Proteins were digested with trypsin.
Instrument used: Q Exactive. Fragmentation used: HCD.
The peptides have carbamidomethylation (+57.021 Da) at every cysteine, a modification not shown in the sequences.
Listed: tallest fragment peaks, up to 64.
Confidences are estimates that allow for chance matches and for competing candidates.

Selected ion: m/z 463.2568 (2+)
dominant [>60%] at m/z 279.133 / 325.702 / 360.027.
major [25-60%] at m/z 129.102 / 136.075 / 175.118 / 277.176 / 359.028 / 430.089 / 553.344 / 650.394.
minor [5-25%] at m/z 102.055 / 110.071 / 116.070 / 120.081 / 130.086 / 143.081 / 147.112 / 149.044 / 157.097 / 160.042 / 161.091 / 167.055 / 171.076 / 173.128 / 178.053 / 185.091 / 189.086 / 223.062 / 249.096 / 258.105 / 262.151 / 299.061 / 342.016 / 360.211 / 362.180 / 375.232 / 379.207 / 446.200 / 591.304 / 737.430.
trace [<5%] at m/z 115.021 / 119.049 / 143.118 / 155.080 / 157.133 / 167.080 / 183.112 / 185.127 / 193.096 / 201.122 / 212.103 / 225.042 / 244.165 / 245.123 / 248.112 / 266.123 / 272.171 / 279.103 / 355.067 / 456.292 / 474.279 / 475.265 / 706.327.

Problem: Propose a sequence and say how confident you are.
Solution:
1) STSPPALPR (98%)

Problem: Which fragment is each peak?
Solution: a2+ 161.091 | b2-H2O+ 171.076 | y1+ 175.118 | b2+ 189.086 | b3-H2O+ 258.105 | y2+ 272.171 | y5++ 277.176 | y6++ 325.702 | y7-H2O++ 360.211 | y4+ 456.292 | y5+ 553.344 | y6+ 650.394 | y7+ 737.430